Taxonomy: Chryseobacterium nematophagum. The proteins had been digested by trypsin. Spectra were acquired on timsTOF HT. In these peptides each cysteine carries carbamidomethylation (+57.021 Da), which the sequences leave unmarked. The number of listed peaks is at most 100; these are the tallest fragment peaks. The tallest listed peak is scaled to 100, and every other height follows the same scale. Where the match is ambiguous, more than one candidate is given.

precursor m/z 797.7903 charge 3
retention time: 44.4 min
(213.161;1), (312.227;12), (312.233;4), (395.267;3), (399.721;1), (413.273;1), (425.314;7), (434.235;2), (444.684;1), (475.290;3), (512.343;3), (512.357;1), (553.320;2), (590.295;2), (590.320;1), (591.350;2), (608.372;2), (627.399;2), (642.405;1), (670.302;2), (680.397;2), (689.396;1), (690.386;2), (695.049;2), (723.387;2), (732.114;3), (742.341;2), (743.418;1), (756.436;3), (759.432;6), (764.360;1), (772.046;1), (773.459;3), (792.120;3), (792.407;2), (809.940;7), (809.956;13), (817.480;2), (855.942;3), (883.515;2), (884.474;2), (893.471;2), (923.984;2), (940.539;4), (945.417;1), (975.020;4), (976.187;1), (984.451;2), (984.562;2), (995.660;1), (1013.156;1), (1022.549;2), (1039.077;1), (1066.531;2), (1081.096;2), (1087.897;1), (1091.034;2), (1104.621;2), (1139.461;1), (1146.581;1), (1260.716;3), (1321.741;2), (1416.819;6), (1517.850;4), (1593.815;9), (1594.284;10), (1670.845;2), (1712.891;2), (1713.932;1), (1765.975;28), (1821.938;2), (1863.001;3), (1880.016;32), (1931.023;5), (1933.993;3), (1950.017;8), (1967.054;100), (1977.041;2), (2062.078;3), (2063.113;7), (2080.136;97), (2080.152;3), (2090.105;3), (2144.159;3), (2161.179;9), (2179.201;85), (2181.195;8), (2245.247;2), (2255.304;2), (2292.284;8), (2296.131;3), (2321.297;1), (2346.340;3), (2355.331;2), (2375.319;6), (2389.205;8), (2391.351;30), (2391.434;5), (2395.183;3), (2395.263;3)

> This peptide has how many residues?
It contains 23 residues.

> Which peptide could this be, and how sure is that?
VLVISNFTTGVGVSSLKVDEAKK (secure)

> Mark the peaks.
y(4)	475.29
y(5)	590.32
y(7)	817.48
y(10)	1104.62
y(12)	1260.72
y(13)++	680.40
y(14)	1416.82
y(15)	1517.85
y(15)++	759.43
y(16)++	809.96
y(17)	1765.98
y(18)	1880.02
y(19)	1967.05
y(20)	2080.14
y(21)	2179.20
y(22)	2292.28
b(2)	213.16
b(3)	312.23
b(4)	425.31
b(5)	512.34
b(7)	773.46
b(22)	2245.25
y(18)-NH3	1863.00
y(19)-NH3	1950.02
y(19)-H2O++	975.02
y(20)-NH3	2063.11
y(21)-H2O	2161.18
y(21)-H2O++	1081.10
b(6)-H2O	608.37
b(7)-NH3	756.44
precursor-NH3+++	792.12
precursor	2391.35
internal LVIS	413.27

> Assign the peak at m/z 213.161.
Peak at m/z 213.161, assigned b(2): the first 2 residues (VL), charge 1+.

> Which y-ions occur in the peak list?
y4, y5, y7, y10, y12, y13, y14, y15, y16, y17, y18, y19, y20, y21 and y22.

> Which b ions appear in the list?
b2, b3, b4, b5, b7 and b22.

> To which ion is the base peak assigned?
What appears at m/z 1967.054 is y(19), namely the last 19 residues (SNFTTGVGVSSLKVDEAKK), charge 1+.